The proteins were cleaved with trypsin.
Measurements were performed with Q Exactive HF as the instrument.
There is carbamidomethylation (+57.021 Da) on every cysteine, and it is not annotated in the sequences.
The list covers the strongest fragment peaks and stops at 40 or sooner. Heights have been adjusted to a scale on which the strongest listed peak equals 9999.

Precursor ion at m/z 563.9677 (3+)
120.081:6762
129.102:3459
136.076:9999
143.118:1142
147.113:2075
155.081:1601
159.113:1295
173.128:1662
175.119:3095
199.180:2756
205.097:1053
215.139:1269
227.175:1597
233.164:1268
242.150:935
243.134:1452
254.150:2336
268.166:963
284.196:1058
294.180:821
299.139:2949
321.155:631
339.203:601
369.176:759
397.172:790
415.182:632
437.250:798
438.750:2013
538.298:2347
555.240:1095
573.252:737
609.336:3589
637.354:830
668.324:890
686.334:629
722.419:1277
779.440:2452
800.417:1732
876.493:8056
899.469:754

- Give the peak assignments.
  175.119	y1+ +R
437.250	y3+ +VY
538.298	y4+ +T
609.336	y5+ +A
722.419	y6+ +L
779.440	y7+ +G
876.493	y8+ +P
438.750	y8++
573.252	b6+
686.334	b7+ +I
321.155	y2-NH3+
254.150	b3-H2O+
555.240	b6-H2O+
668.324	b7-H2O+
155.081	internal PG
215.139	internal TL
242.150	internal IQ
243.134	internal LE
268.166	internal PGL
339.203	internal IQP
415.182	internal LEGD
136.076	Imm-Y

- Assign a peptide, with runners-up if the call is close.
  * GTLEGDIQPGLATVYR, confident, 99%

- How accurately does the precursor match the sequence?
  The expected m/z is 563.9651, making the error +4.7 ppm.

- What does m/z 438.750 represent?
  What appears at m/z 438.750 is y8++, namely the last 8 residues (PGLATVYR), charge 2+.